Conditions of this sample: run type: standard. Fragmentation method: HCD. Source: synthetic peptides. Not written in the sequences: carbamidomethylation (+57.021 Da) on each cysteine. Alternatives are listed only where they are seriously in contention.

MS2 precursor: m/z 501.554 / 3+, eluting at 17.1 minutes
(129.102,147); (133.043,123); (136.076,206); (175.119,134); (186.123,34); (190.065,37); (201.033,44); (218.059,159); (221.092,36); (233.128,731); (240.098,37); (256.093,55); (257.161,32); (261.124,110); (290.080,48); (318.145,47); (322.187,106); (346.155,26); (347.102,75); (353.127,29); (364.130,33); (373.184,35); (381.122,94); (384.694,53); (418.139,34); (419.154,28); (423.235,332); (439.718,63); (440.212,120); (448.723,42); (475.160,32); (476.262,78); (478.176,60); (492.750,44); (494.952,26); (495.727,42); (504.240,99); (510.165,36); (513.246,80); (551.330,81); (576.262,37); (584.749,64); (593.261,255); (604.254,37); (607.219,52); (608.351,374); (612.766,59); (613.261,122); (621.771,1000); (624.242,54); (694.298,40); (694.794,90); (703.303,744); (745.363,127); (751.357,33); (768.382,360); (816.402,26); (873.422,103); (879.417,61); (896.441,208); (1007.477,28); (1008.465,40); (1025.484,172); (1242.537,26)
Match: PYGCEQCGKTFR, near certain, 99%
Mods: only the fixed ones; Explained intensity: 87%; Observed mass: 1501.640 Da; Stretches of unproven order: none
Ions assigned:
621.771: y10^2+
703.303: y11^2+
233.128: a2
608.351: y5
768.382: y6
423.235: y3
593.261: y9^2+
896.441: y7
136.076: Y immonium
1025.484: y8
218.059: internal-GC
175.119: y1
133.043: C(cam) immonium
613.261: y10-17^2+
440.212: y7-17^2+
261.124: b2
322.187: y2
504.240: y8-18^2+
381.122: internal-YGC
694.794: y11-17^2+
551.330: y4
513.246: y8^2+
347.102: internal-GCE
584.749: y9-17^2+
439.718: y7-18^2+
879.417: y7-17
478.176: b4
612.766: y10-18^2+
384.694: y6^2+
607.219: b5
290.080: internal-CE
318.145: b3
448.723: y7^2+
694.298: y11-18^2+
1008.465: y8-17
190.065: internal-GC-28
510.165: internal-YGCE
221.092: internal-YG
186.123: internal-GK
418.139: internal-CEQ
751.357: y6-17
475.160: internal-GCEQ
1007.477: y8-18
346.155: internal-CGK
1242.537: y10